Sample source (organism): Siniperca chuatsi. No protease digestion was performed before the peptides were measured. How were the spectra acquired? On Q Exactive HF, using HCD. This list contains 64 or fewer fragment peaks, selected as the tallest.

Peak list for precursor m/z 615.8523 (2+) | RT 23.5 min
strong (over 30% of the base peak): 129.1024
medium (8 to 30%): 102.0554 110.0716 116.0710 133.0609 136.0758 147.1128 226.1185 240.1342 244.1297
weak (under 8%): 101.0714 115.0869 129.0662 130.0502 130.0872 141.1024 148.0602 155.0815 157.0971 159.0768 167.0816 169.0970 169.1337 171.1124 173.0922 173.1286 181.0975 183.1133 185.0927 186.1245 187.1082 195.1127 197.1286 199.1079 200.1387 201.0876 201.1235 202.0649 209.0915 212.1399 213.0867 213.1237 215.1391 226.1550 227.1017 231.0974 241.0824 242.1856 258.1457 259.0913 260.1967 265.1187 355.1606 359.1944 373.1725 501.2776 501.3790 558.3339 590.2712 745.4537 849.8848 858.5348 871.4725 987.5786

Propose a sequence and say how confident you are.
DKEIEDLKIK
Confidence in the match: confident

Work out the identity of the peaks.
147.11 y1; 260.20 y2; 501.38 y4; 745.45 y6; 858.53 y7; 987.58 y8; 558.33 y9++; 244.13 b2; 373.17 b3; 129.10 y1-H2O; 130.09 y1-NH3; 242.19 y2-H2O; 226.12 b2-H2O; 227.10 b2-NH3; 355.16 b3-H2O; 102.06 imm E

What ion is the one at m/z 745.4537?
The signal at m/z 745.4537 is annotated y6: the last 6 residues (EDLKIK), charge 1+.